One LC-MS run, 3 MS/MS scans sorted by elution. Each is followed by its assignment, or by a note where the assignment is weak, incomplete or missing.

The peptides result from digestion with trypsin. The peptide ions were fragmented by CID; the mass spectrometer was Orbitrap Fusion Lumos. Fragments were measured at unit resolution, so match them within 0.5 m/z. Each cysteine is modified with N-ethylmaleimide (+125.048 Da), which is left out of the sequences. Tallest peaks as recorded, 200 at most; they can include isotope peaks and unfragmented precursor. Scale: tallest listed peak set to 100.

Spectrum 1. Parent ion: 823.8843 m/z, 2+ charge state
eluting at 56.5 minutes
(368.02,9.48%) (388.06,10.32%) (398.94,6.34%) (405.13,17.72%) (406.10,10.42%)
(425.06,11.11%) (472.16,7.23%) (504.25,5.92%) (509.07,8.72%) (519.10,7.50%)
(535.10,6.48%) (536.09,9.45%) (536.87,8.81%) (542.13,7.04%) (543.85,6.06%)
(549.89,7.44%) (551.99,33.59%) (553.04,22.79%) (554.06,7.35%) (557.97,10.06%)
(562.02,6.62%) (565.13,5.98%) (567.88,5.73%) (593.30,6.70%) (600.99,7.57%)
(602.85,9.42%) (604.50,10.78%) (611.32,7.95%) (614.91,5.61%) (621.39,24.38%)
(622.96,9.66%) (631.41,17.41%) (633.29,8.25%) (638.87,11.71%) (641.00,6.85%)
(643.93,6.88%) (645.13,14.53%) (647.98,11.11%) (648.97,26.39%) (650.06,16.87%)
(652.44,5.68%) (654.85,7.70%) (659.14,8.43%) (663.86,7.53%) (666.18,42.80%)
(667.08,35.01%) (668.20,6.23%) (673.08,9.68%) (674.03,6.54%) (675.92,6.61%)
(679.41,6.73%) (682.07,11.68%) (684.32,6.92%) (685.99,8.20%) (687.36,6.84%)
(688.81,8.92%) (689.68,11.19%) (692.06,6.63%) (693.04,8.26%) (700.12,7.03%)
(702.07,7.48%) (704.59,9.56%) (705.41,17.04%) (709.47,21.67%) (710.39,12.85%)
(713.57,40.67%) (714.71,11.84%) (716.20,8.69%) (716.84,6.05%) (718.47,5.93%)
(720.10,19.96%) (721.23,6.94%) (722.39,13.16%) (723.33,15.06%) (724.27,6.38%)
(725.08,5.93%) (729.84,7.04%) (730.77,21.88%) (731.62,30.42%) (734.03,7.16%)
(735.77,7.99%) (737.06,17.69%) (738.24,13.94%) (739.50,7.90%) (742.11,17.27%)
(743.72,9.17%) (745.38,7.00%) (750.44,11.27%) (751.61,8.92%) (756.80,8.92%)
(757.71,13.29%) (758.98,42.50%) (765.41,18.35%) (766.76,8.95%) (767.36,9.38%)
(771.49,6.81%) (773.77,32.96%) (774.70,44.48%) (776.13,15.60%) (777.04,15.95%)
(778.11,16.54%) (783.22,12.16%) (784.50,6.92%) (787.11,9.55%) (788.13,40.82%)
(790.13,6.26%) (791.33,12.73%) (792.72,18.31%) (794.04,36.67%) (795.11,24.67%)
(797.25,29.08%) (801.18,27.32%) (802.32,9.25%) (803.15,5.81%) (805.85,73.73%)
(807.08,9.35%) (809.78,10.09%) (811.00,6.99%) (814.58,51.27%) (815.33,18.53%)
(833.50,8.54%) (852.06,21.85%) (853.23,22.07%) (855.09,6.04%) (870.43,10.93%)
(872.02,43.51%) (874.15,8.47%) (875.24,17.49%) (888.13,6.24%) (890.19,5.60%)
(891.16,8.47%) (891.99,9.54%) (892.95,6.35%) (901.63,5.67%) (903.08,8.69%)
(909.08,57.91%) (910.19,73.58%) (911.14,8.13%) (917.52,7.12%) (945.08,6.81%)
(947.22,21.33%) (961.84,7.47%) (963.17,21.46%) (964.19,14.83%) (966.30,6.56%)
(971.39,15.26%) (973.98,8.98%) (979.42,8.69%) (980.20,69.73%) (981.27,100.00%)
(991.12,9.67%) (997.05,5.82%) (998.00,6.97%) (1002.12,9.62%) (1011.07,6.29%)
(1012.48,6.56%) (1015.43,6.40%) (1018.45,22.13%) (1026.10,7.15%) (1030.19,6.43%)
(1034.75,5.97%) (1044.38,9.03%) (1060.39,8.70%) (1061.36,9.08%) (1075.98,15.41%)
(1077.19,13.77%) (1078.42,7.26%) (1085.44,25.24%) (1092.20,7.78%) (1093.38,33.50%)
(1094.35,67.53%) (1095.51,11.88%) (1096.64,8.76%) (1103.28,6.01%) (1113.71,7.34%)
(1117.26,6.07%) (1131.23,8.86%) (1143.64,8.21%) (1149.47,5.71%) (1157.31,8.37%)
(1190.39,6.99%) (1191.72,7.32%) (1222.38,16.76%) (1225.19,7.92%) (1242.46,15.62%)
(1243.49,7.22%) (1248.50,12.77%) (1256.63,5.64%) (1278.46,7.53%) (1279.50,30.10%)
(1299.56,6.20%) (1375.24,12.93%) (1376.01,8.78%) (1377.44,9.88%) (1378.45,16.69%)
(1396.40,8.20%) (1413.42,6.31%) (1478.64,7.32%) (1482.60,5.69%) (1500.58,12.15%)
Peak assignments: y9 981.27, y8 910.19, b9 980.20, y10 1094.35, p-H2O++ 814.58, b6 666.18, y13++ 713.57, y5 551.99, y12 1279.50, b5 553.04, y4 405.13, y11 1222.38, y7-NH3 778.11, y10 isotope 1095.51, b4 425.06, b3 368.02, b5-NH3 536.09, b13-NH3 1396.40, y8 isotope 911.14, b5 isotope 554.06, b13 1413.42
Best match: YGFGQLADQN[Deamidated]FGNSK
Certainty: 0.65
Alternative assignments: YGFGQLADQNFGNSK selected as M+1 (0.10); YGFGQ[Deamidated]LADQNFGNSK (0.10)

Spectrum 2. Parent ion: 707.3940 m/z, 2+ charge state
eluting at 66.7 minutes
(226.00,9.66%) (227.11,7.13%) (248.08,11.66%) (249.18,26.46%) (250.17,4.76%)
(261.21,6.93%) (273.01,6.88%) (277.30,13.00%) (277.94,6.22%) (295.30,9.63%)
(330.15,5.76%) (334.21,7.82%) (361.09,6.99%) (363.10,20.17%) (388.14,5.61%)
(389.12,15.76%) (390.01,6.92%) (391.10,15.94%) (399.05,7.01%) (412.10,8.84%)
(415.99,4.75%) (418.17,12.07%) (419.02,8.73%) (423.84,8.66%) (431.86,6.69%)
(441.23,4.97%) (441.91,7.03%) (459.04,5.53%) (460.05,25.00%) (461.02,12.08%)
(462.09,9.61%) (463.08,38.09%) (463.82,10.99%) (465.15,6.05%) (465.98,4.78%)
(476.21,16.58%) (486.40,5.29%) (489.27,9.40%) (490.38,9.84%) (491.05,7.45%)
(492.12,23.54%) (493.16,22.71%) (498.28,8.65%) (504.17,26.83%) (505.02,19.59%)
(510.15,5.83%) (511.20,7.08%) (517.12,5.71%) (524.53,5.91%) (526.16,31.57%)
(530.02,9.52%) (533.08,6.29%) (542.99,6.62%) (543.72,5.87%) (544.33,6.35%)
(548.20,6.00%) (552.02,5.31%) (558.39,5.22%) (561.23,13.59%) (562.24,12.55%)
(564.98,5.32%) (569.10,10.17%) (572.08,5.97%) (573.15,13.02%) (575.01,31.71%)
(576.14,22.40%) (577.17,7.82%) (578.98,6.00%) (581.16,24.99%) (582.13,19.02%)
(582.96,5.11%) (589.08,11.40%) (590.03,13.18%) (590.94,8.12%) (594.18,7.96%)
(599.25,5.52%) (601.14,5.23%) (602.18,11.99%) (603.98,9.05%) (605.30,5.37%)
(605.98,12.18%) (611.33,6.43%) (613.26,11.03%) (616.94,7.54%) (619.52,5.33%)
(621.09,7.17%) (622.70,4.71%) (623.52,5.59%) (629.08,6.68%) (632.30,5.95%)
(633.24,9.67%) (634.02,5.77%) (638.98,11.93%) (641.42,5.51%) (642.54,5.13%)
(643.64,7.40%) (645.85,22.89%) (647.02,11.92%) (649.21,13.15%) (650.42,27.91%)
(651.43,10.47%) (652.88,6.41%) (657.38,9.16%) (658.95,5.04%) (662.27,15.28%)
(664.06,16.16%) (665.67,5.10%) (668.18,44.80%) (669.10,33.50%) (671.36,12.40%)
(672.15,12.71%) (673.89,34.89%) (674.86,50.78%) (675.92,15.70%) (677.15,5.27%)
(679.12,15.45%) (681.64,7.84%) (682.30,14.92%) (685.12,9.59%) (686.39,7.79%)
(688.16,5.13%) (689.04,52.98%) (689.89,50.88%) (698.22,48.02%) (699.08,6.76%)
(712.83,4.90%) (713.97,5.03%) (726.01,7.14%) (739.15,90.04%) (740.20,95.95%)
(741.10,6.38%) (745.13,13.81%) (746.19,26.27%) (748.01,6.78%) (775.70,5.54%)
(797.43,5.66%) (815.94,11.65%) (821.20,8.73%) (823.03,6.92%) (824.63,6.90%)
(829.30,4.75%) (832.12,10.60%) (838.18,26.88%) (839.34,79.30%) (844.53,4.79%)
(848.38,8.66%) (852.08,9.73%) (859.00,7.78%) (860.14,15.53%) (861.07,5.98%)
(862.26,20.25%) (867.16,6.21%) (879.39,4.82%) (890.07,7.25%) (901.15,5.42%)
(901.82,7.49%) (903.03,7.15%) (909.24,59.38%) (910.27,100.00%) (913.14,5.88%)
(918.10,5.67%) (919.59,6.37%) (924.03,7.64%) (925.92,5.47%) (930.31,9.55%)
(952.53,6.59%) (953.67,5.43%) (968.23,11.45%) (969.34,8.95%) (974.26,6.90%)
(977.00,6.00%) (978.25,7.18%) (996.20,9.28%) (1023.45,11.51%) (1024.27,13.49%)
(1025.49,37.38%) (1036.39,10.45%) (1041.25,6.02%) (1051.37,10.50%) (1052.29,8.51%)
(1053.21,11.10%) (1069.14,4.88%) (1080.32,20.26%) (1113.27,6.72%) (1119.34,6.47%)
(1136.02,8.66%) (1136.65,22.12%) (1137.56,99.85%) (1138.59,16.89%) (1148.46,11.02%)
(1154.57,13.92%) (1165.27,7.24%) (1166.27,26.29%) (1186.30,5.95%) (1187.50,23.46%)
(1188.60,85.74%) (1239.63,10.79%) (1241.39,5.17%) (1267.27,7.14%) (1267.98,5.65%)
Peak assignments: y7 739.15, y9 909.24, y6 668.18, b6 575.01, y8 838.18, b5 504.17, y5 581.16, b4 391.10, b8 745.13, y4 418.17, y2 248.08, b9 832.12, y3 361.09
Best match: IYGGLAVASYGITK selected as M+1
Certainty: 0.99
Alternative assignments: n/a
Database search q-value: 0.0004
Order not fixed by the main ion series: I1-G4, T13-K14

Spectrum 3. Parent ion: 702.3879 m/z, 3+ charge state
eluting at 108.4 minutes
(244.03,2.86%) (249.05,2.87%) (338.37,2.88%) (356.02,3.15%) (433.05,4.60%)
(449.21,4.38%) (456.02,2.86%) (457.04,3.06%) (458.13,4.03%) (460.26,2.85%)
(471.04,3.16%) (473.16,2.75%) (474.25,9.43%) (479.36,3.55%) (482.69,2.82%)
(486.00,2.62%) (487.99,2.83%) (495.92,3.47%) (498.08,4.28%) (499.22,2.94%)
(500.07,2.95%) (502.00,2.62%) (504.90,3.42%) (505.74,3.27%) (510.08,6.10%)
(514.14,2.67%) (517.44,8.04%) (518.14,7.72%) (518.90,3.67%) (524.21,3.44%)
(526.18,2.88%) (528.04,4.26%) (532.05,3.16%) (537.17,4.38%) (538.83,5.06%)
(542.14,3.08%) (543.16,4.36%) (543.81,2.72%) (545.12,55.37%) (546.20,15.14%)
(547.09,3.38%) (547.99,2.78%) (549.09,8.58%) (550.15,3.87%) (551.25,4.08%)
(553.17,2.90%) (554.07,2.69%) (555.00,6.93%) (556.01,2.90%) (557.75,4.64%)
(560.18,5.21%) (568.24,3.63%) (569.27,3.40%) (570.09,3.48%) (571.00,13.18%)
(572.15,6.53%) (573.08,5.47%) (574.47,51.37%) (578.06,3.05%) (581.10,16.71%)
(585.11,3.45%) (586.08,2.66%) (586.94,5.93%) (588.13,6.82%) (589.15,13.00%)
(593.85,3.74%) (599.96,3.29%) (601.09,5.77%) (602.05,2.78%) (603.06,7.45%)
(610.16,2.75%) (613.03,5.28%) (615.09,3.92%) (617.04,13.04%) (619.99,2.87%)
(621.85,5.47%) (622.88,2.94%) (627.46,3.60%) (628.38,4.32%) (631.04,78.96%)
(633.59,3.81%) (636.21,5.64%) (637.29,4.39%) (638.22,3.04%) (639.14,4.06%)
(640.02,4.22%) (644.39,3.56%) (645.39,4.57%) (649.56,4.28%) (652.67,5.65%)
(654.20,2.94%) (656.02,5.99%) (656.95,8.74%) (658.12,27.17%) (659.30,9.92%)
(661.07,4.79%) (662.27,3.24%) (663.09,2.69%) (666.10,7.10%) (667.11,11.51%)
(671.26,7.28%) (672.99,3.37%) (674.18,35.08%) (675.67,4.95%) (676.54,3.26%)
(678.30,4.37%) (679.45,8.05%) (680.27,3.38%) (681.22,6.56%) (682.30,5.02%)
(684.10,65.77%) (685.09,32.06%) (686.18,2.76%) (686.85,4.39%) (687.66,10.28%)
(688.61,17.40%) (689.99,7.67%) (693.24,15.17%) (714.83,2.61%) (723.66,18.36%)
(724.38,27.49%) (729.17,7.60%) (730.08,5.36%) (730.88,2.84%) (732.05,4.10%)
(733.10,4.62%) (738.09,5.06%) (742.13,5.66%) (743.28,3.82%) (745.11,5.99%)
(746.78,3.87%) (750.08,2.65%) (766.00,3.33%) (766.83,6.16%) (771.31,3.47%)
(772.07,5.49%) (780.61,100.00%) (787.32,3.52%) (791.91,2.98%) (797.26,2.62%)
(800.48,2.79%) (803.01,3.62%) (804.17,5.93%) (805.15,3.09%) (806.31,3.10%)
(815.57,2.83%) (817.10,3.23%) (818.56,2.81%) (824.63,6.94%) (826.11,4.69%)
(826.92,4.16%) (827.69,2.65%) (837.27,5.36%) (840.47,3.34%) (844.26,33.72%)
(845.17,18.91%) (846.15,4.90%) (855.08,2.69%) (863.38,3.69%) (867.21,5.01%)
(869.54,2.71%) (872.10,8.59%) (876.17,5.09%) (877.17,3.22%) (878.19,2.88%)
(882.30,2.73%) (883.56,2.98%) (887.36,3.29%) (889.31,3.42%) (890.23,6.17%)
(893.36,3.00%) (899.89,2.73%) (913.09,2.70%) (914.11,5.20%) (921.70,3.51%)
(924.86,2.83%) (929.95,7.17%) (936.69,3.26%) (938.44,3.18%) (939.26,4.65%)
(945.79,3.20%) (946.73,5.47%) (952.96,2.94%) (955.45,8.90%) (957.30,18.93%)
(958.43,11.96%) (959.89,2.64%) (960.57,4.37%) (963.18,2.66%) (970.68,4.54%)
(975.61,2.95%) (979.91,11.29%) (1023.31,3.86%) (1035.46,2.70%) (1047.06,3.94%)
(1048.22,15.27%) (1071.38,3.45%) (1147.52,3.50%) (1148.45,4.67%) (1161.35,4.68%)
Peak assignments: b14++ 780.61, b11++ 631.04, y5 545.12, b10++ 574.47, y8 844.26, b13++ 724.38, y6 658.12, y9 957.30, y8 isotope 845.17, b12++ 688.61, y5 isotope 546.20, y11++ 571.00, y9 isotope 958.43, b18++ 979.91, y6 isotope 659.30, b12-H2O++ 679.45, b9++ 517.44, b3 433.05
Best match: LYRPFSAQALIDAIPDSVK selected as M+1
Certainty: 0.99
Alternative assignments: n/a
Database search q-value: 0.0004
Order not fixed by the main ion series: L1-R3, P4-Q8, P15-V18